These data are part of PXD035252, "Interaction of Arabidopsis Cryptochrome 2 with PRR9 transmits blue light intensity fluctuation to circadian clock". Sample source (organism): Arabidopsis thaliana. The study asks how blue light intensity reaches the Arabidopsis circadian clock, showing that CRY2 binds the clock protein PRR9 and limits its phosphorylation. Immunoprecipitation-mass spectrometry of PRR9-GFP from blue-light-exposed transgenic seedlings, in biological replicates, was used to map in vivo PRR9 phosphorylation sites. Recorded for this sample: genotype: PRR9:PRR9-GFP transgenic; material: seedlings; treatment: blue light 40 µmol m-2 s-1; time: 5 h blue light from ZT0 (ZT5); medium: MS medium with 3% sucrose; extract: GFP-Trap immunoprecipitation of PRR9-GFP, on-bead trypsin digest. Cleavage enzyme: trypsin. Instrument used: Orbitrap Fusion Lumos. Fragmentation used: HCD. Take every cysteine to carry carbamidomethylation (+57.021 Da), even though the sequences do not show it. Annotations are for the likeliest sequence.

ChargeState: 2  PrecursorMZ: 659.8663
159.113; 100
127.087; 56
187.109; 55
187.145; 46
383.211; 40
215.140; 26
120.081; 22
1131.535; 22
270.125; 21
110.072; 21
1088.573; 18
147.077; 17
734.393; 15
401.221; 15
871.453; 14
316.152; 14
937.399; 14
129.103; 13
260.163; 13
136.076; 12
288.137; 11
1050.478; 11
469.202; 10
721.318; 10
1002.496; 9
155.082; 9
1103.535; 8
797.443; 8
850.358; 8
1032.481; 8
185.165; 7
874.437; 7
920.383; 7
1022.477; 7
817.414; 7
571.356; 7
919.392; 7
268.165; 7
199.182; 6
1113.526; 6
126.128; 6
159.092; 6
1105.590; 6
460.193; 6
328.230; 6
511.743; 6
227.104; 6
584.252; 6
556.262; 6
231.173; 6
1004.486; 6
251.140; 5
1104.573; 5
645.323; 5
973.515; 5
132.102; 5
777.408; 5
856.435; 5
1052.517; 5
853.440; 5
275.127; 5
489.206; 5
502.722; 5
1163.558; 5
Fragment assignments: [(132.102, "y(1)+ +L"), (231.173, "y(2)+ +V"), (1104.573, "y(10)+"), (215.140, "b(2)+ +TI"), (328.230, "b(3)+ +L"), (571.356, "b(5)+ +KD"), (797.443, "b(7)+ +PE"), (1088.573, "b(10)+ +FSG"), (973.515, "y(9)-H2O+"), (187.145, "a(2)+"), (120.081, "F immonium")]
Sequence: TILKDPEFSGVL (65%); else anything else (35%)